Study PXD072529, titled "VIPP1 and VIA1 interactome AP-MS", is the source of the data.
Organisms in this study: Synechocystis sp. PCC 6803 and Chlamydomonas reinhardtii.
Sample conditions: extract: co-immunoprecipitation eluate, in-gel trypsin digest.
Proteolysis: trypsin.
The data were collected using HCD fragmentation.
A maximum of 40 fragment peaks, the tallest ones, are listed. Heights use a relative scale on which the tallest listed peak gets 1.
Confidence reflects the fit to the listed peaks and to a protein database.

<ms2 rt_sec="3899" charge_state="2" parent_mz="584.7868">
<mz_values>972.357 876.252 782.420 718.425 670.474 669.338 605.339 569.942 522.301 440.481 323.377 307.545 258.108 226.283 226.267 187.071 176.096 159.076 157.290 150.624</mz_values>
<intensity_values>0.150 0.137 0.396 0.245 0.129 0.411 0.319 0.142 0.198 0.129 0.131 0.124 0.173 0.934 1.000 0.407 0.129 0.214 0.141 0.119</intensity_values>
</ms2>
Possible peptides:
#1 ADAEIM(+15.99)TVFR (confidence 99%)
Calculated mass: 1167.5594 Da; Explained intensity: 42%; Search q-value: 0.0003; Taxon: Chlamydomonas reinhardtii; Residues the ladder does not order: A1-D2, T7-R10
Annotated peaks: y5 669.338; b2 187.071; y6 782.420; y5-CH4SO 605.339; y6-CH4SO 718.425; a2 159.076; y4 522.301; b3 258.108